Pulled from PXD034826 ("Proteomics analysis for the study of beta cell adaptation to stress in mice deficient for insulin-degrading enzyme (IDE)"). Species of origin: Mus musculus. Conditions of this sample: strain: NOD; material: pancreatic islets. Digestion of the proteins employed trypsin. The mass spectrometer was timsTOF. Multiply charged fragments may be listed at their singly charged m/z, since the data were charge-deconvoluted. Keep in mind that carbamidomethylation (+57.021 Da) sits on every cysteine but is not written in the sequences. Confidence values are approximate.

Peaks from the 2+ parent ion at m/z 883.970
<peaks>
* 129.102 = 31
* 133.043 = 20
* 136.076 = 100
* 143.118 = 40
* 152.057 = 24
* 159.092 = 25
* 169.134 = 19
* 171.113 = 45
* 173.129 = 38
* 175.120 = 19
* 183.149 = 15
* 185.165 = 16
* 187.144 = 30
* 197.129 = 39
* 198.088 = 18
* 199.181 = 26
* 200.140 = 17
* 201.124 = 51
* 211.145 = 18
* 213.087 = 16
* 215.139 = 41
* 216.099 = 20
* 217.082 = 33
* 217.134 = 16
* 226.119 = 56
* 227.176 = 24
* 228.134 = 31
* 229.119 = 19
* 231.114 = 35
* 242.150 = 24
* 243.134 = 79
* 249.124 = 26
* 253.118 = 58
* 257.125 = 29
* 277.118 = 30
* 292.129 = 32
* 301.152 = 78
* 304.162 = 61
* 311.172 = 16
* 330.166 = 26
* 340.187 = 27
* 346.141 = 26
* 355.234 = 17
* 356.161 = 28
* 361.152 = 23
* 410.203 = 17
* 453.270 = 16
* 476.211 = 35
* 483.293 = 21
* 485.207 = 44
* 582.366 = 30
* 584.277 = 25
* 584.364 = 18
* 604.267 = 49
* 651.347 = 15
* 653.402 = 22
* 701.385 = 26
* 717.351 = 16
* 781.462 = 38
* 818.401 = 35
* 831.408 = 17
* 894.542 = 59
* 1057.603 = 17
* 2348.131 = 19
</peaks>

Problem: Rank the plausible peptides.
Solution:
  LLQQVAQIYQSIEFS, probability 0.99

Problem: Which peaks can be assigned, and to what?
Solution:
136.076	Y immonium
199.181	a2+
227.176	b2+
253.118	y2+
330.166	SIE internal
355.234	b3+
483.293	b4+
582.366	b5+
653.402	b6+
781.462	b7+
894.542	b8+
1057.603	b9+